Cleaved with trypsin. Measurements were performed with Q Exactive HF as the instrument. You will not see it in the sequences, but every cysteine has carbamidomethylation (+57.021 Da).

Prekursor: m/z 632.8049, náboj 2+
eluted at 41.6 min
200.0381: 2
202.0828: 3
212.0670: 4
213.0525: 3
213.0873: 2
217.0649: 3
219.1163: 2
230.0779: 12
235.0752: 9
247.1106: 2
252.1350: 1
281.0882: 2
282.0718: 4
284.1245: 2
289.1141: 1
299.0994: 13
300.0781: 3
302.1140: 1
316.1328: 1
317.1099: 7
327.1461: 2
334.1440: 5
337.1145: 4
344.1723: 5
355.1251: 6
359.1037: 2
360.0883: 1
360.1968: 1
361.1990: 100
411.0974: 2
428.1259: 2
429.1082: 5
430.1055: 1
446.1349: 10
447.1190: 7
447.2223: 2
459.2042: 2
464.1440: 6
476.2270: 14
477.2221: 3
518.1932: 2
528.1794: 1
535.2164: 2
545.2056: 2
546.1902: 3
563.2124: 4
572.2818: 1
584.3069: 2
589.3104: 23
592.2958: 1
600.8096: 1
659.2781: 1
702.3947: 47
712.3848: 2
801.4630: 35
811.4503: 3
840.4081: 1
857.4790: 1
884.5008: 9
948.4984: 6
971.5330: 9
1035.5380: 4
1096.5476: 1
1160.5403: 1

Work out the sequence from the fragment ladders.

The precursor appears at m/z 632.8049 with charge 2+; its neutral mass is 1263.595 Da.

Take water plus a proton (19.018) as the start and read the y series from the C-terminus:
y2 361.1990: +342.1812 = a gap consistent with R + W
y3 476.2270: +115.0280 = D
y4 589.3104: +113.0834 = L/I
y5 702.3947: +113.0843 = L/I
y6 801.4630: +99.0683 = V
y7 948.4984: +147.0354 = M(+15.99)
y8 1035.5380: +87.0396 = S
The last y ion falls 229.06 short of MH+, which corresponds to a gap consistent with D + N

Stepping through the b ions from the N-terminus, beginning from a proton (1.007):
b2 230.0779: +229.0706 = a gap consistent with D + N
b3 317.1099: +87.0320 = S
b4 464.1440: +147.0341 = M(+15.99)
b5 563.2124: +99.0684 = V

Reading, N- to C-terminus: (229.0706 Da)SM[+15.9949]VLLD(342.1812 Da) (unresolved stretches are given as masses). Any L could be I.

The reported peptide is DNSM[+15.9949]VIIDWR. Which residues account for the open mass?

DN accounts for the 229.0706 gap (calc. 229.070).
WR accounts for the 342.1812 gap (calc. 342.180).
The whole peptide comes to 1263.592 Da, against 1263.595 measured.

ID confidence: secure
Fragment assignments: 361.1990 y2, 476.2270 y3, 589.3104 y4, 702.3947 y5, 801.4630 y6, 948.4984 y7, 1035.5380 y8, 230.0779 b2, 317.1099 b3, 464.1440 b4, 563.2124 b5, 344.1723 y2-NH3, 459.2042 y3-NH3, 572.2818 y4-NH3, 884.5008 y7-CH4SO, 971.5330 y8-CH4SO, 212.0670 b2-H2O, 213.0525 b2-NH3, 299.0994 b3-H2O, 446.1349 b4-H2O, 447.1190 b4-NH3, 545.2056 b5-H2O, 546.1902 b5-NH3, 659.2781 b6-NH3, 840.4081 b8-CH4SO, 202.0828 a2, 289.1141 a3, 535.2164 a5, 600.8096 precursor-CH4SO++, 217.0649 int(SM[+15.9949]-H2O), 219.1163 int(M[+15.9949]V-CO), 235.0752 int(SM[+15.9949]), 247.1106 int(M[+15.9949]V), 302.1140 int(DW), 316.1328 int(SM[+15.9949]V-H2O), 334.1440 int(SM[+15.9949]V), 360.1968 int(M[+15.9949]VI)